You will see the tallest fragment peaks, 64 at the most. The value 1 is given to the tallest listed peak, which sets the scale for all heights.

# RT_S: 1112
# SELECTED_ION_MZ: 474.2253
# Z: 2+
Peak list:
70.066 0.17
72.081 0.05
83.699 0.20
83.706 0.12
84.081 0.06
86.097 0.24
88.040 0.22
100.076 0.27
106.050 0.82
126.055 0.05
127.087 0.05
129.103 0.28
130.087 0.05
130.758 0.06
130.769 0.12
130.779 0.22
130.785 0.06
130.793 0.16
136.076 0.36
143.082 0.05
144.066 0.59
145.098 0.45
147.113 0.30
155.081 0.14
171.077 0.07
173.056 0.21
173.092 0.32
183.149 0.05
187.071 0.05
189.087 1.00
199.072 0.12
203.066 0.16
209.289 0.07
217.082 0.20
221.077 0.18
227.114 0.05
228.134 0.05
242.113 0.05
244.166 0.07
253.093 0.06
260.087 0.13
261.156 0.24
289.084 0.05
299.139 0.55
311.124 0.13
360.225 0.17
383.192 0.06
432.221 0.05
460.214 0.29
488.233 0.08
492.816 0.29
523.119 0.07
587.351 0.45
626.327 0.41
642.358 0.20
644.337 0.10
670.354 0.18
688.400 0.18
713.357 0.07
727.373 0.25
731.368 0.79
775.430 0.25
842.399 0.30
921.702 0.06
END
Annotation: 106.050 (y1), 221.077 (y2), 488.233 (y5), 644.337 (y6), 731.368 (y7), 217.082 (b2), 460.214 (b4), 670.354 (b6), 727.373 (b7), 842.399 (b8), 203.066 (y2-18), 260.087 (y3-18), 626.327 (y6-18), 713.357 (y7-18), 199.072 (b2-18), 88.040 (a1), 189.087 (a2), 432.221 (a4), 642.358 (a6), 173.056 (int GD), 383.192 (int PLGD), 70.066 (P immonium), 86.097 (L/I immonium)
Rank 1: DTSRPLGDS
How sure: 0.99
Monoisotopic mass: 946.4356 Da
Precursor mass error: +0.5 ppm
Explained intensity: 47%
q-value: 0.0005
Protein: Next to BRCA1 gene 1 protein (NBR1, Q14596)
Species: Homo sapiens
Precursor neutral mass: 946.436 Da
Residues the ladder does not order: D1-T2, P5-L6
Probably mixed in: ATSTGGIVNK/2 at m/z 474.26, with 147.113 (y1), 173.092 (b2), 261.156 (y2), 360.225 (y3), 587.351 (y6), 688.400 (y7), 775.430 (y8)

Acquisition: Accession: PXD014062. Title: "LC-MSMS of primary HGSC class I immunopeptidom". Taxonomy: Homo sapiens. Experimental condition: material: ovarian tumor tissue; clinical group: high-grade serous ovarian carcinoma; extract: MHC class I immunoprecipitated peptides (W6/32). The spectra come from peptides that were not subjected to protease digestion. Run on Q Exactive HF.